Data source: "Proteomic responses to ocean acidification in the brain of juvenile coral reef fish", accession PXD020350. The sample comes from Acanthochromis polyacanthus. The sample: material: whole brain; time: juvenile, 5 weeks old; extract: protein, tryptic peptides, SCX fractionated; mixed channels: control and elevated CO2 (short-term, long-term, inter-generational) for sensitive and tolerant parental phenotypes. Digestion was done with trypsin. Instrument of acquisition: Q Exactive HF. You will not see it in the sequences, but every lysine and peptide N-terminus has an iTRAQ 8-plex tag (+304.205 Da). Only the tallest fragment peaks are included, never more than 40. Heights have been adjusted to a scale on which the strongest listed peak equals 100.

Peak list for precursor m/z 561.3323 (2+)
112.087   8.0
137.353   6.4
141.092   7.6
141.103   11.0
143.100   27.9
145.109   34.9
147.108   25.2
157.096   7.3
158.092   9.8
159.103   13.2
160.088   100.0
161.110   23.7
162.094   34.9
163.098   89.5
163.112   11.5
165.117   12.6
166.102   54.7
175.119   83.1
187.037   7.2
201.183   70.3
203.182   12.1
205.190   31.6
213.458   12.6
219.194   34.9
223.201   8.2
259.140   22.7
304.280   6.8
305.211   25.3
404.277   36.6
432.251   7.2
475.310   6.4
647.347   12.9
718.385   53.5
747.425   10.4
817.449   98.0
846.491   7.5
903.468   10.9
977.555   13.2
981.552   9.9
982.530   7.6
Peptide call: VANTGVTR (0.99)
Modified residues: only the fixed ones
Formula: C40[13C]7H84N15[15N]O15
Monoisotopic mass: 1120.6507 Da
Precursor mass error: -0.6 ppm
Matched intensity: 27%
Order not fixed by the main ion series: N3-T4
Labelled peaks: y(1) at 175.12, y(7) at 718.39, b(1) at 404.28, cleaved tag at 305.21, y(2)-NH3 at 259.14, y(6) at 647.35, b(5) at 747.43, y(1)-NH3 at 158.09, immonium R-NH3 at 112.09, b(6) at 846.49, y(4) at 432.25, b(2) at 475.31